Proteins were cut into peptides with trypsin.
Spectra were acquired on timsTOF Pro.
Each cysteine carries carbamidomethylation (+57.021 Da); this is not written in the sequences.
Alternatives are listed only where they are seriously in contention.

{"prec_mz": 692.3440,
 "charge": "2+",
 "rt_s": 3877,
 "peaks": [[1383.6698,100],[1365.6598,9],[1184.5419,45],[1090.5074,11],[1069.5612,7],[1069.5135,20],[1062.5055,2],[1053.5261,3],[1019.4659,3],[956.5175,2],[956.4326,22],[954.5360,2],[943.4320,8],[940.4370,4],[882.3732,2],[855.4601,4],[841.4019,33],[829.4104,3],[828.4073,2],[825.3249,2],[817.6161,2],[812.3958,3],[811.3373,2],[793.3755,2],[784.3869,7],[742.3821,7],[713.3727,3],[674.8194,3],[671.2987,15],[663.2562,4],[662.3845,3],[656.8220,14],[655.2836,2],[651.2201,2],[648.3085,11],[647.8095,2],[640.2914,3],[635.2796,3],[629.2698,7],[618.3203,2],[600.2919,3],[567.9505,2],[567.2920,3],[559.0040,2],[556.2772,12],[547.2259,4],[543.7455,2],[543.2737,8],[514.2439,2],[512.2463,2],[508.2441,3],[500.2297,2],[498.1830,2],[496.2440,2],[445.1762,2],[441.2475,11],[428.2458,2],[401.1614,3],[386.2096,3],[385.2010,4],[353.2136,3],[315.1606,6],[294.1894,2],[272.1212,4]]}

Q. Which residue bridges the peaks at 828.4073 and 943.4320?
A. The match is aspartate (D): gap 115.0247, residue mass 115.0269.

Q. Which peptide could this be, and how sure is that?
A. AKDLDGIDDFFK
Match probability: 0.99
Not ruled out: -

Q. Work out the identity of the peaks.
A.
- 1383.6698: parent
- 1184.5419: y10
- 841.4019: y7
- 956.4326: y8
- 1069.5135: y9
- 671.2987: y5
- 656.8220: y11^2
- 556.2772: y4
- 441.2475: y3
- 648.3085: y11-NH3^2
- 1090.5074: b10
- 943.4320: b9
- 543.2737: b5
- 784.3869: y6
- 315.1606: b3
- 713.3727: b7
- 401.1614: DLDG internal
- 600.2919: b6
- 647.8095: y11-H2O^2
- 428.2458: b4
- 828.4073: b8
- 1062.5055: a10

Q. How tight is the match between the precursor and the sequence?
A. Calc. m/z 692.3432, error +1.2 ppm.

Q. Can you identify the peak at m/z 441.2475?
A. mz=441.2475; ion=y3; description=the last 3 residues (FFK), charge 1+